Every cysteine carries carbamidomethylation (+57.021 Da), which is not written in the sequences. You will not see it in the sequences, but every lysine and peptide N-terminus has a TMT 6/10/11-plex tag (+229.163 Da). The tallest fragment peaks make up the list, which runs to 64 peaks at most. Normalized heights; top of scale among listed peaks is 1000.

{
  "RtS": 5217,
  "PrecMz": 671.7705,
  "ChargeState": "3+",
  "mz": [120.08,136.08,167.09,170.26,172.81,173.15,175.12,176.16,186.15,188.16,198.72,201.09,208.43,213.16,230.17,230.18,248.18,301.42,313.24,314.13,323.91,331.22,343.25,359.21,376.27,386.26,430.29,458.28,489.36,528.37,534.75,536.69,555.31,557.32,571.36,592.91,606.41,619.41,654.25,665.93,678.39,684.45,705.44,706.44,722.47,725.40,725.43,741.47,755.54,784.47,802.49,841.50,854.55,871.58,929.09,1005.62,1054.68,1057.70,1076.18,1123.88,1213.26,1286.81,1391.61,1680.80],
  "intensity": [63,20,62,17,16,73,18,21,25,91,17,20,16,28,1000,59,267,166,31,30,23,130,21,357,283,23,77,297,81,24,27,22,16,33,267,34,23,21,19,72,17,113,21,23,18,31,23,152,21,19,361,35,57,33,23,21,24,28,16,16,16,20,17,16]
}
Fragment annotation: internal VL at 213.16, tag ion at 230.17, internal PSE at 314.13, a1 at 331.22, b1 at 359.21, y1 at 376.27, a2 at 430.29, b2 at 458.28, y2 at 489.36, internal GLK at 528.37, b3 at 571.36, b7^2 at 606.41, b4 at 684.45, y4 at 705.44, b5 at 741.47, y5-H2O at 784.47, y5 at 802.49, b6 at 854.55
Possible sequences: {"EVLLGLKPSEIK": "99%"}
Share of listed intensity explained: 66%
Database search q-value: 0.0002
Protein's organism: Mus musculus
Residues the ladder does not order: S9-E10

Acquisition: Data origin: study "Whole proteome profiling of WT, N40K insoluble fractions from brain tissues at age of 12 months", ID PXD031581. The sample material stems from Mus musculus. Proteolysis: trypsin. Fragmentation was carried out by HCD, with Q Exactive HF as the instrument.